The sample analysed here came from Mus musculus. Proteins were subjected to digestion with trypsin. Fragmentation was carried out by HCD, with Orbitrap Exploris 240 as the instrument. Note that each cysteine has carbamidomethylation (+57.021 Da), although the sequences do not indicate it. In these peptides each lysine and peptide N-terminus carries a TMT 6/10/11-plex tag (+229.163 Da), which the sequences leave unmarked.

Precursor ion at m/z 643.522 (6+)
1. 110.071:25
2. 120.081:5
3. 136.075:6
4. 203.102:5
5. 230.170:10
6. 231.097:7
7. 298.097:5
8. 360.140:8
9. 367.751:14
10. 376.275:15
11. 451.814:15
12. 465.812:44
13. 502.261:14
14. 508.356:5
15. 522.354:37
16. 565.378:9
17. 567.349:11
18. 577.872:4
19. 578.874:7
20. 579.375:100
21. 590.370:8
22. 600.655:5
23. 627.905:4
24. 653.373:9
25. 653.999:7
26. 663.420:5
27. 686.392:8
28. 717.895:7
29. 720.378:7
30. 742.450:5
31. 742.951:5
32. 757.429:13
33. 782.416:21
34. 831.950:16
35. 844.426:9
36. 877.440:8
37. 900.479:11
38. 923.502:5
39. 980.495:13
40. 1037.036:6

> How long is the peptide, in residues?
It has 26 residues.

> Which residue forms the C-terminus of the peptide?
K (lysine).

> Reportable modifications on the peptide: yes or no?
No reportable modification.

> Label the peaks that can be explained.
376.28 (y1 +K) | 590.37 (y3 +VD) | 567.35 (y6(2+) +KAD) | 653.37 (y8(2+) +GD) | 717.90 (y9(2+) +E) | 782.42 (y10(2+) +E) | 831.95 (y11(2+) +V) | 900.48 (y12(2+) +H) | 600.66 (y12(3+)) | 980.50 (y13(2+) +C) | 654.00 (y13(3+)) | 1037.04 (y14(2+) +I) | 844.43 (y18(3+)) | 367.75 (b2(2+) +KF) | 465.81 (b4(2+) +PV) | 522.35 (b5(2+) +L) | 579.38 (b6(2+) +N) | 627.91 (b7(2+) +P) | 663.42 (b8(2+) +A) | 203.10 (internal TE-CO) | 231.10 (internal TE) | 298.10 (internal CH) | 360.14 (internal TEE) | 110.07 (imm(H)) | 120.08 (imm(F)) | 230.17 (cleaved tag)

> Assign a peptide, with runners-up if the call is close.
KFPVLNPATEEVICHVEEGDKADVDK
Certainty: secure
Competing matches: -
Another precursor seems to contribute: VVEEAPSIFLDPETR, charge 3, m/z 644.35; its peaks: 502.26 (y4) | 686.39 (b4) | 757.43 (b5) | 877.44 (y7)